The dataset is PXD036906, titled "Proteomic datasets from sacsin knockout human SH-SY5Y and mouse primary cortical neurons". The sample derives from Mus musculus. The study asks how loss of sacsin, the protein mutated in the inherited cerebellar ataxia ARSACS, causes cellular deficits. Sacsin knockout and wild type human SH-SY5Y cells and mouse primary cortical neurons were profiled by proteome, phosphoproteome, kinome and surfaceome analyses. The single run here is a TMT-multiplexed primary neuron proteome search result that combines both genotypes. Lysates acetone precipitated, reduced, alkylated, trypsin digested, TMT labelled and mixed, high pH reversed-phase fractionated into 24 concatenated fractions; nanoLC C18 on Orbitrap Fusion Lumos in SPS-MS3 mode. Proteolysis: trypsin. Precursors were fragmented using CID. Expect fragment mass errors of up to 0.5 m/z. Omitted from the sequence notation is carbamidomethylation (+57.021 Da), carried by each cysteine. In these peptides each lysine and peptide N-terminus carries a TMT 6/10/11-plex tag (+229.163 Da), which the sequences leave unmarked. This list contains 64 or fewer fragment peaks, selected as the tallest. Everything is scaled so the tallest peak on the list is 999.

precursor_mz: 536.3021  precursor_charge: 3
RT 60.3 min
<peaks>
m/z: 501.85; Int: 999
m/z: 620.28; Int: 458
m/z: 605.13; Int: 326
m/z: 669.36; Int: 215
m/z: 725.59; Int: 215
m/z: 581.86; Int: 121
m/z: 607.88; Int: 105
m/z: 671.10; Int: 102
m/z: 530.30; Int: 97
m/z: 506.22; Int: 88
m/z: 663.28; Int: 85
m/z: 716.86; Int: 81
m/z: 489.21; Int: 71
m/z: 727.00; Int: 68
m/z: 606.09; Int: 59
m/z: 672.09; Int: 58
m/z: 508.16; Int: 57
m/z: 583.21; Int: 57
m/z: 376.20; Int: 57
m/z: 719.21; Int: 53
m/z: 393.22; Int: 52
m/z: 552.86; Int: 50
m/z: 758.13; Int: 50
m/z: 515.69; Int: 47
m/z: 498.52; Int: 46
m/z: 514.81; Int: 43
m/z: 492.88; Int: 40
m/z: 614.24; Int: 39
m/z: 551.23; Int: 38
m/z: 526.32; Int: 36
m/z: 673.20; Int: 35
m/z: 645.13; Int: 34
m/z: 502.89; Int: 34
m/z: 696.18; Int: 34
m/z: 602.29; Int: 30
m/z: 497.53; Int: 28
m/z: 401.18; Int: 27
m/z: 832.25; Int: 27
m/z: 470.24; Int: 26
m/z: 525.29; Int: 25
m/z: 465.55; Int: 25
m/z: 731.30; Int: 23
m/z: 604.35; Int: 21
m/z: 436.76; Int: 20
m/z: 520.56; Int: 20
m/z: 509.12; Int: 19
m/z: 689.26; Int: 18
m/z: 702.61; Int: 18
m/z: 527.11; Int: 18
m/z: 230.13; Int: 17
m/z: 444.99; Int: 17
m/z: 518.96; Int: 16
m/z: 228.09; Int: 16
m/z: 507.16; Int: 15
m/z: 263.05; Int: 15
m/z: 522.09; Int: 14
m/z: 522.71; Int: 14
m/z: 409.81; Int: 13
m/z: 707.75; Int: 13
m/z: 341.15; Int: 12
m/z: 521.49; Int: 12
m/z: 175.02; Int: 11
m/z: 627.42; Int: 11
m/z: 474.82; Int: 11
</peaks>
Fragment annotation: 501.85 = y8++; 605.13 = b3; 607.88 = y10++; 530.30 = prec-H2O+++; 506.22 = y4; 716.86 = b10++; 606.09 = b3 M+1; 719.21 = b4; 393.22 = b1; 832.25 = b5; 507.16 = y4 M+1
Matches:
- YPDNLLRPFSR (very high, 98%)
PTMs: only the fixed ones; Calculated mass: 1605.8830 Da; Backbone bonds with an ion: 6 of 10; Species: Mus musculus; Precursor neutral mass: 1605.884 Da